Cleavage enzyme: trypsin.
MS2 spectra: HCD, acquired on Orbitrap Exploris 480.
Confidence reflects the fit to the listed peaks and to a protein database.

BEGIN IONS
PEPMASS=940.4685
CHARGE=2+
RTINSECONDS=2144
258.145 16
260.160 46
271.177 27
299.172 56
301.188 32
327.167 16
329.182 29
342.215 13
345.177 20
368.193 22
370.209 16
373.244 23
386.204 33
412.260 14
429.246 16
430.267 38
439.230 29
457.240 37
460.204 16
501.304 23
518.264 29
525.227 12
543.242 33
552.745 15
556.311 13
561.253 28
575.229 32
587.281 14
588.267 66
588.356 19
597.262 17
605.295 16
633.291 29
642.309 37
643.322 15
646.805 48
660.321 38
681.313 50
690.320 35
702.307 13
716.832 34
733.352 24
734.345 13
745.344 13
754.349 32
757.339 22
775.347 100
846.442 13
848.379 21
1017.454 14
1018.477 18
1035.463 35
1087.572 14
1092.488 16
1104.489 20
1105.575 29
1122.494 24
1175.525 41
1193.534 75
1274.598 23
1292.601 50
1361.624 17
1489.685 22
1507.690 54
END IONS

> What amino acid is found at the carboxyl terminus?
The residue is leucine or isoleucine (L/I).

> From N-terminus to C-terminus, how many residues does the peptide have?
20 residues long.

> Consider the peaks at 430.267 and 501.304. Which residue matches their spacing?
The gap comes to 71.037. The residue that fits is alanine (A), residue mass 71.037.

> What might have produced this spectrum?
TVGSSEVDPYSAVSAGIGAL, 99%

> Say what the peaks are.
ion	m/z
y(3)	260.160
y(4)	373.244
y(5)	430.267
y(6)	501.304
b(3)	258.145
b(4)	345.177
b(6)	561.253
b(7)	660.321
b(8)	775.347
b(10)	1035.463
b(11)	1122.494
b(12)	1193.534
b(13)	1292.601
b(16)	1507.690
y(12)-H2O	1087.572
b(4)-H2O	327.167
b(6)-H2O	543.242
b(7)-H2O	642.309
b(8)-H2O	757.339
b(10)-H2O	1017.454
b(11)-H2O	1104.489
b(12)-H2O	1175.525
b(13)-H2O	1274.598
b(14)-H2O	1361.624
b(16)-H2O	1489.685
internal AGIG	299.172
internal AVSA	329.182
internal PYSAV	518.264
internal PYSAVS	605.295